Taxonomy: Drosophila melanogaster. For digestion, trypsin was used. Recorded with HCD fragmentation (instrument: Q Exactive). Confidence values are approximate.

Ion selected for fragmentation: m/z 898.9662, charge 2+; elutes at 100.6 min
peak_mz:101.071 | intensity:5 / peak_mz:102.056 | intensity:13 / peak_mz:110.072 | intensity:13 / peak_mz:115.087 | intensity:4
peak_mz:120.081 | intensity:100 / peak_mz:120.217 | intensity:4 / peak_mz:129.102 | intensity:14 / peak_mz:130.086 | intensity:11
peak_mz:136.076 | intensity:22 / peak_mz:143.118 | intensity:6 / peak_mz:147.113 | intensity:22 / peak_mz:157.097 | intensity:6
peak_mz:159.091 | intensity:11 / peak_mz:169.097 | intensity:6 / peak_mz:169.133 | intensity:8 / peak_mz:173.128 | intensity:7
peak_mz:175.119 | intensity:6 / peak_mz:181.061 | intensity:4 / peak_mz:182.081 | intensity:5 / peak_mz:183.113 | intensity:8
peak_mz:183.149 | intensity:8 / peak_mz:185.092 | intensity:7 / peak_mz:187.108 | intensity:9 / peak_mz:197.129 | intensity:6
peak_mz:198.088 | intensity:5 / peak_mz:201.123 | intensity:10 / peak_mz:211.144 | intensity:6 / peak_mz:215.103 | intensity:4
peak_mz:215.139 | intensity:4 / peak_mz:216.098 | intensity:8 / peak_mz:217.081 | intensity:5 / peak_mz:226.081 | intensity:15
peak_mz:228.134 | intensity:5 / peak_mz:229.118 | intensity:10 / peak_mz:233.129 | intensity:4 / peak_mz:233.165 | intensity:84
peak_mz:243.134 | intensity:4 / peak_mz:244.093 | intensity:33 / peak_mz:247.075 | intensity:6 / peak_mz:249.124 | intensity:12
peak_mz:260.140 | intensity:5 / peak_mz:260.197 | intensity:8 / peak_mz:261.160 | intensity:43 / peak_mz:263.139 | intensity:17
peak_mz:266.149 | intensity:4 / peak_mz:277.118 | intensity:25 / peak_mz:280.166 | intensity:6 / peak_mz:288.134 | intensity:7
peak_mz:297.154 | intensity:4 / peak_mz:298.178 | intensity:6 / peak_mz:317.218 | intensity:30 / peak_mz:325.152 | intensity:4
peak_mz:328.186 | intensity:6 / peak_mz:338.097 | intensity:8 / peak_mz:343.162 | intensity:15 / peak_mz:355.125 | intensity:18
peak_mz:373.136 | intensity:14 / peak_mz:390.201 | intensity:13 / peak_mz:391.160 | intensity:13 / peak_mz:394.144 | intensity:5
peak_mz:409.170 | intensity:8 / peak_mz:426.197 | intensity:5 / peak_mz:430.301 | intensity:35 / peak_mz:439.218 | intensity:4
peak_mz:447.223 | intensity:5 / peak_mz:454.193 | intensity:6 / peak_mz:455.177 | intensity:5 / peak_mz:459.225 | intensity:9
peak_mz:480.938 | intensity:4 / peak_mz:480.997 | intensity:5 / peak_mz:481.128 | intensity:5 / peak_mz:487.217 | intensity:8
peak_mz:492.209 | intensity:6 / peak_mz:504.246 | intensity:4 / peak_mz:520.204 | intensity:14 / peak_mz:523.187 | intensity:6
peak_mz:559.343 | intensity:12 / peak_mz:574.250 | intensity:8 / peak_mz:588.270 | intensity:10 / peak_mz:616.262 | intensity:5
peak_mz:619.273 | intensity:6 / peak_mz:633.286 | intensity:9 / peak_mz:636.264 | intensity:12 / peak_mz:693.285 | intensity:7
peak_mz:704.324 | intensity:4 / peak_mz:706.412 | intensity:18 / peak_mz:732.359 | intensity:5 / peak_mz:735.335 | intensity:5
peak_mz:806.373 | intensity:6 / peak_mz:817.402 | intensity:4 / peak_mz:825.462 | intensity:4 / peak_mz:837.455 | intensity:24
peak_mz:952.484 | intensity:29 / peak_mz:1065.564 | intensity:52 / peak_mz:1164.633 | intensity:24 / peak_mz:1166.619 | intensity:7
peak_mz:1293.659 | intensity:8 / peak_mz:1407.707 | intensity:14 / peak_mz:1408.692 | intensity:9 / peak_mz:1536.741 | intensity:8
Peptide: IFENEVLDMFELGIK, 0.90
Precursor mass error: +6.2 ppm | Explained intensity: 70% | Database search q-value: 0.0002 | Precursor neutral mass: 1795.918 Da
Fragment annotation: Imm-E = 102.056, Imm-F = 120.081, y1-H2O = 129.102, y1-NH3 = 130.086, y1 = 147.113, int EV-CO = 201.123, int EL-CO = 215.139, int EN-CO = 216.098, int EN-H2O = 226.081, int EV = 229.118, a2 = 233.165, int EL = 243.134, int EN = 244.093, int DM = 247.075, int FE-CO = 249.124, y2 = 260.197, b2 = 261.160, int FE = 277.118, y3 = 317.218, int NEV-H2O = 325.152, int VLD = 328.186, int NEV = 343.162, int ENE-H2O = 355.125, int ENE = 373.136, b3 = 390.201, int FEN = 391.160, int DMF = 394.144, y4 = 430.301, int FELG = 447.223, int VLDM = 459.225, b4-NH3 = 487.217, b4 = 504.246, int FENE = 520.204, int DMFE = 523.187, y5 = 559.343, b5-NH3 = 616.262, b5 = 633.286, y6 = 706.412, b6 = 732.359, y7 = 837.455, y8 = 952.484, y9 = 1065.564, y10 = 1164.633, y11 = 1293.659, y12 = 1407.707, y13 = 1536.741